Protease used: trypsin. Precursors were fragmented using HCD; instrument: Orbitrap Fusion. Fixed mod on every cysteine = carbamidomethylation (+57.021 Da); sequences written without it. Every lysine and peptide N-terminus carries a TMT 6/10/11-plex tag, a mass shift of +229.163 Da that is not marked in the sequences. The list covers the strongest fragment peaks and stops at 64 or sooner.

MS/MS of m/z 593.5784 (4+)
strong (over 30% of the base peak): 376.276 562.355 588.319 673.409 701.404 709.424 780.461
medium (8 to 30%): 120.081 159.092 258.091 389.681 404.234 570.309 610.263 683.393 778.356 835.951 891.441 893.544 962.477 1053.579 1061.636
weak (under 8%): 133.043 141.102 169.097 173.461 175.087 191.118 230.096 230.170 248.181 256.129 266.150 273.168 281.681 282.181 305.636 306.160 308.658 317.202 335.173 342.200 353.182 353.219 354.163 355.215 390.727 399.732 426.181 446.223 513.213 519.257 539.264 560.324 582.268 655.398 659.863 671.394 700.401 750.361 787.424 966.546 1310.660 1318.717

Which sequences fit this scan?
SSPSLPPASPCPALAFWK, 99%

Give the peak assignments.
376.276 = y1+; 562.355 = y2+; 281.681 = y2++; 709.424 = y3+; 355.215 = y3++; 780.461 = y4+; 893.544 = y5+; 1061.636 = y7+; 1318.717 = y9+; 659.863 = y9++; 787.424 = y12++; 835.951 = y13++; 317.202 = b1+; 404.234 = b2+; 588.319 = b4+; 701.404 = b5+; 966.546 = b8+; 1053.579 = b9+; 1310.660 = b11+; 273.168 = y2-NH3++; 570.309 = b4-H2O+; 683.393 = b5-H2O+; 560.324 = a4+; 673.409 = a5+; 141.102 = PA-CO internal; 169.097 = PA internal; 230.096 = PC-CO internal; 256.129 = PAS internal; 258.091 = PC internal; 266.150 = PPA internal; 282.181 = PAL internal; 353.182 = PPAS internal; 353.219 = PALA internal; 426.181 = PCPA internal; 513.213 = PASPC internal; 539.264 = PCPAL internal; 610.263 = PPASPC internal; 120.081 = F immonium; 133.043 = C(cam) immonium; 159.092 = W immonium; 230.170 = intact tag

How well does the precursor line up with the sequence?
Error in ppm: +1.4 (calculated m/z 593.5776).

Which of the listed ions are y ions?
y1, y2, y3, y4, y5, y7, y9, y12 and y13.

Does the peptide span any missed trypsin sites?
Missed cleavages: none.

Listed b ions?
b1, b2, b4, b5, b8, b9 and b11.